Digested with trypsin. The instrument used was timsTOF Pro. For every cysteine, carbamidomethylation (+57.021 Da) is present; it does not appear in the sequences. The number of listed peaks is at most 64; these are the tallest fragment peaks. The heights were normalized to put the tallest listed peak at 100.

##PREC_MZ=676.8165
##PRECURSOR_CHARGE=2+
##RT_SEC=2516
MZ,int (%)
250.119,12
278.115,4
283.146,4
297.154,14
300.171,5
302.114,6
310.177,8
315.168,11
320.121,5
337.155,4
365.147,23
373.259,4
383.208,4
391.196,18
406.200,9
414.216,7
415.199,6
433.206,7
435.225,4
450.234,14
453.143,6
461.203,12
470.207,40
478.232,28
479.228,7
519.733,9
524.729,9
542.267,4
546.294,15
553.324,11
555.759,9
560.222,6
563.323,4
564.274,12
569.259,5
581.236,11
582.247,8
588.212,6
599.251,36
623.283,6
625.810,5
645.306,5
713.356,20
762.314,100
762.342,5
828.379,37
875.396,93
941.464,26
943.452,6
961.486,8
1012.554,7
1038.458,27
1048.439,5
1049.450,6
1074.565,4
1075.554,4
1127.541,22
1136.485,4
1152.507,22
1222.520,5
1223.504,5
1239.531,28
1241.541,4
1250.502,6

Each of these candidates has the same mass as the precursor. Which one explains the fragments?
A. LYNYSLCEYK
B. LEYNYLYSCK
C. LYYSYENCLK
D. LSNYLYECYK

LSNYLYECYK (D). Matched b and y ions: 4 for A, 3 for B, 1 for C and 11 for D.

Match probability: 99%
Interpreted peaks:
ion	m/z
internal NY-CO	250.119
internal NY	278.115
b3-H2O	297.154
y2	310.177
b3	315.168
internal SNY	365.147
internal NYL	391.196
internal LYE	406.200
a4	450.234
internal YEC	453.143
b4-NH3	461.203
y3	470.207
b4	478.232
y7^2	519.733
internal YLYE	569.259
y4-H2O	581.236
y4	599.251
y5	762.314
y6	875.396
y7	1038.458
y8	1152.507
y9-NH3	1222.520
y9	1239.531